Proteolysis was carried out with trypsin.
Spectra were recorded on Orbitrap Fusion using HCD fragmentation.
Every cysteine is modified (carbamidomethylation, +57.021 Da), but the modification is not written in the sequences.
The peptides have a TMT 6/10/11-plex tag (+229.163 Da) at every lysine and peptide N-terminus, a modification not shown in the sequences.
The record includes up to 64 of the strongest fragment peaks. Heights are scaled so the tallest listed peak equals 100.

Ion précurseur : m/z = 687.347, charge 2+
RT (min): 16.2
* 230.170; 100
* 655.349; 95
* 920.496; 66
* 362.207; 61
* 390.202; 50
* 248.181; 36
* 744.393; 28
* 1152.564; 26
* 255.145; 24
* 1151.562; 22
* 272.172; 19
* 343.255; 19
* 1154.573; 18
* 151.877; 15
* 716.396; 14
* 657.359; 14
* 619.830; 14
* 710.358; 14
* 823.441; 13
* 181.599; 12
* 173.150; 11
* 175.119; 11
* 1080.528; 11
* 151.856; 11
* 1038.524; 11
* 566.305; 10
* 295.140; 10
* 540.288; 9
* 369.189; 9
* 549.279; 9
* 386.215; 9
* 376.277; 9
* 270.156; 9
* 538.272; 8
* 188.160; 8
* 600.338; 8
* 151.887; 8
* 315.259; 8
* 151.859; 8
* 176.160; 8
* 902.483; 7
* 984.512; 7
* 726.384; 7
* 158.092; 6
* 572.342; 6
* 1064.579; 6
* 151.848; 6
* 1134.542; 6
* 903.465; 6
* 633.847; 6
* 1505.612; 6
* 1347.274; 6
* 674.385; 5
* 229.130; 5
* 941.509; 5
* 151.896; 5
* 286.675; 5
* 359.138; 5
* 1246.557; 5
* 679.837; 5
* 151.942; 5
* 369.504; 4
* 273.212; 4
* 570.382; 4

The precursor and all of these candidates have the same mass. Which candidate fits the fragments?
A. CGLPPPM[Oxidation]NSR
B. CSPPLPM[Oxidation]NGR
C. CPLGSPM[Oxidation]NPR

CPLGSPM[Oxidation]NPR (C). The counts of b and y ions that match are 4 for A, 3 for B and 7 for C.

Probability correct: 99%
Assigned peaks:
y1-NH3	158.092
y1	175.119
intact tag	230.170
y2-NH3	255.145
y2	272.172
int. PM[Oxidation]N	359.138
a1	362.207
y3-NH3	369.189
y3	386.215
b1	390.202
y5-CH4SO	566.305
a3	572.342
b3	600.338
precursor-CH4SO²⁺	655.349
b4	657.359
y7-CH4SO	710.358
a5	716.396
b5-H2O	726.384
b5	744.393
b6-H2O	823.441
y9-CH4SO	920.496
b8-CH4SO	1038.524